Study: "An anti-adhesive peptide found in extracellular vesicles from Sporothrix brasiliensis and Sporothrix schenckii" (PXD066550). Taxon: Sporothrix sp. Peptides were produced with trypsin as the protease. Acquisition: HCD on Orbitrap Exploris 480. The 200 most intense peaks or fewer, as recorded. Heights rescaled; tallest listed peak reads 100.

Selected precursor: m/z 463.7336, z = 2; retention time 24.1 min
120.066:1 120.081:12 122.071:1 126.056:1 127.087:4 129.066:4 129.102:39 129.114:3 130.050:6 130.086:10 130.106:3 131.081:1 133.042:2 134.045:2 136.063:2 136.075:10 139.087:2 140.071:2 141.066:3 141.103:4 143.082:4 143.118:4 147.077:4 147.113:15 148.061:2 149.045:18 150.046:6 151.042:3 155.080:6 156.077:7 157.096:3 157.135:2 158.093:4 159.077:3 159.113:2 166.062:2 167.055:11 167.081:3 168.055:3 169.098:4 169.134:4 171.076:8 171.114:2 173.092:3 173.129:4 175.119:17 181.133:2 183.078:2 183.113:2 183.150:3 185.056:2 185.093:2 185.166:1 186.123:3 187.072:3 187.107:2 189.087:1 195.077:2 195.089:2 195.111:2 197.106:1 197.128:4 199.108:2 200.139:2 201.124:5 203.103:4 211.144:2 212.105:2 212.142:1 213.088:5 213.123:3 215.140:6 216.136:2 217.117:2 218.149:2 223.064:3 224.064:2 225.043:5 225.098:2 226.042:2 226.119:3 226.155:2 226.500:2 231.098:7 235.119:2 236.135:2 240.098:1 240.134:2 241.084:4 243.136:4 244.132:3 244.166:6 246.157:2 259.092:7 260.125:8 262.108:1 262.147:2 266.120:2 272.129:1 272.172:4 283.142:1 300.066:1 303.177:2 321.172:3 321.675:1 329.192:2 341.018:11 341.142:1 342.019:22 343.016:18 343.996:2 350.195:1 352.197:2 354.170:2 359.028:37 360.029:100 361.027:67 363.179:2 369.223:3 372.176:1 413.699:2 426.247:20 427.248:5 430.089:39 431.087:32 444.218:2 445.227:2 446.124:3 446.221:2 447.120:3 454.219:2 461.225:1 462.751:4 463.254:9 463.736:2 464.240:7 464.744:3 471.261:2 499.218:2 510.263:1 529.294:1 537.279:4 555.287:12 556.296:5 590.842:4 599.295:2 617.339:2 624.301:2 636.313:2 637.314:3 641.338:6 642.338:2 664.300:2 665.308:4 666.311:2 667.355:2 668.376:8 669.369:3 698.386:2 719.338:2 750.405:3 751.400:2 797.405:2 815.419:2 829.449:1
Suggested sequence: EELEGPPR, fairly high, 90%
Share of listed intensity explained: 11%
Residues the ladder does not order: none
Explained peaks:
mz,ion
129.11,imm. R
158.09,y1-NH3
175.12,y1
231.10,a2
241.08,b2-H2O
259.09,b2
272.17,y2
352.20,y3-NH3
354.17,b3-H2O
369.22,y3
372.18,b3
426.25,y4
427.25,y4 M+1
463.74,precursor++
537.28,y5-H2O
555.29,y5
668.38,y6